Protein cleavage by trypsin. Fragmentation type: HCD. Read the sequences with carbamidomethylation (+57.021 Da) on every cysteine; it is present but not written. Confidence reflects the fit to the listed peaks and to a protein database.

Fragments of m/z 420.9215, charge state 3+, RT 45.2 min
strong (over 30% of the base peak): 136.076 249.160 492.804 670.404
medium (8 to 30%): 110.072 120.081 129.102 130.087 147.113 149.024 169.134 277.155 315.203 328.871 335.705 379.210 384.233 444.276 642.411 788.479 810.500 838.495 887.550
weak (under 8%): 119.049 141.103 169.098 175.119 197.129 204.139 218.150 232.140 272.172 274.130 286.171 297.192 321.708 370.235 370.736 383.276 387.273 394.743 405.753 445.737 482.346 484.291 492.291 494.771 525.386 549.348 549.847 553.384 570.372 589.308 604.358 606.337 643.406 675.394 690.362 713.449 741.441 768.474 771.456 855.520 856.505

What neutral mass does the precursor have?
(m/z − 1.00728) × 3 = 1259.743 Da.

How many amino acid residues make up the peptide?
Peptide length = 11 residues.

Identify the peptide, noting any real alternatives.
- YLPVLRGFPAK, confident, 99%

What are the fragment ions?
Imm-F: 120.081
y1-H2O: 129.102
y1-NH3: 130.087
Imm-Y: 136.076
internal-PA-CO: 141.103
y1: 147.113
internal-PA: 169.098
internal-PV-CO: 169.134
internal-PV: 197.129
y2: 218.150
a2: 249.160
b2: 277.155
y3-H2O: 297.192
y3: 315.203
y9+++: 328.871
y7++: 394.743
y8++: 444.276
y9-NH3++: 484.291
y9++: 492.804
y10++: 549.348
internal-PVLRGF: 670.404
y6: 675.394
y7-NH3: 771.456
y7: 788.479
y8: 887.550